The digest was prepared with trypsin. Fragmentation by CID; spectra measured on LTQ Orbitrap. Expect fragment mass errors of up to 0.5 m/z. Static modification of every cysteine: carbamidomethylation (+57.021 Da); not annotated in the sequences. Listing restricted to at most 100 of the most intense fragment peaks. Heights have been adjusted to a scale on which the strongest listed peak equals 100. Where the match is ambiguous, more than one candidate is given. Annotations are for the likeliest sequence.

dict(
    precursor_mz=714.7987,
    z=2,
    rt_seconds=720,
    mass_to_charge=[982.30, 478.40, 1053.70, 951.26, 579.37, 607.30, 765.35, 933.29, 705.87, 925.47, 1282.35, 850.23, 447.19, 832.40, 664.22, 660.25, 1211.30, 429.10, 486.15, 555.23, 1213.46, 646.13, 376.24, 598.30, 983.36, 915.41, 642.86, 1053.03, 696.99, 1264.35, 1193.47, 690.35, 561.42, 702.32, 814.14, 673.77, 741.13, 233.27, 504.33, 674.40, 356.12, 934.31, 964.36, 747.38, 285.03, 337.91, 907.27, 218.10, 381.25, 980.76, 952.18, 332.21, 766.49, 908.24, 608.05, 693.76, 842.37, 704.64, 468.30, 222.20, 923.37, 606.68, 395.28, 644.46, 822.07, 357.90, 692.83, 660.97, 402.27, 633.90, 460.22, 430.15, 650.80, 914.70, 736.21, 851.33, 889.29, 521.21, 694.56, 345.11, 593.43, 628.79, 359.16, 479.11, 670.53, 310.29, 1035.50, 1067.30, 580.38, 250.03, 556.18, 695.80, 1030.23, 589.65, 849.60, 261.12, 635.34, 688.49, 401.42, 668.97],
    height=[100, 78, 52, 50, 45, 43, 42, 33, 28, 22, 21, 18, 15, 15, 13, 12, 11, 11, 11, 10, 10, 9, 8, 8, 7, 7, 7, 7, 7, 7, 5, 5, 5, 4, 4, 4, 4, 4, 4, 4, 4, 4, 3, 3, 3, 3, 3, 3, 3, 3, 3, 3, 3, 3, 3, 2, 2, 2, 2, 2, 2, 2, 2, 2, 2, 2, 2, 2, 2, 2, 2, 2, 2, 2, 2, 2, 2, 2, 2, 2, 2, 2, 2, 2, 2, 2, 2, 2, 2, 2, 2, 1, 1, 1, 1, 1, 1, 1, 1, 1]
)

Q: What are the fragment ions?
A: y2 at 218.10, b4 at 376.24, y3 at 381.25, b5-H2O at 429.10, b5-H2O+i at 430.15, b5 at 447.19, y4 at 478.40, b6-H2O at 486.15, b6 at 504.33, y5-H2O at 561.42, y5 at 579.37, y5+i at 580.38, y11^2 at 607.30, y12^2 at 642.86, b7-H2O at 646.13, b7 at 664.22, y6-H2O at 690.35, prec-H2O^2 at 705.87, y7-H2O at 747.38, y7 at 765.35, y7+i at 766.49, b9-H2O at 832.40, b9 at 850.23, b9+i at 851.33, y8-H2O at 907.27, a10 at 923.37, y8 at 925.47, b10-H2O at 933.29, b10-H2O+i at 934.31, b10 at 951.26, b10+i at 952.18, y9-H2O at 964.36, y9 at 982.30, y9+i at 983.36, y10 at 1053.70, b12-H2O at 1193.47, b12 at 1211.30, y11 at 1213.46, b13-H2O at 1264.35, b13 at 1282.35

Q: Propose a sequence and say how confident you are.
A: SGACAGCGETPYAK - 99%

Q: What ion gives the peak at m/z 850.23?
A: The signal at m/z 850.23 corresponds to b9, namely the first 9 residues (SGACAGCGE), charge 1+.

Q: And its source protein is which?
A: Pyruvate:ferredoxin oxidoreductase (nifJ_1, A0A136WID6, Anaerotignum neopropionicum), residues 811 to 824; the same sequence is also encoded elsewhere (other genes: 1).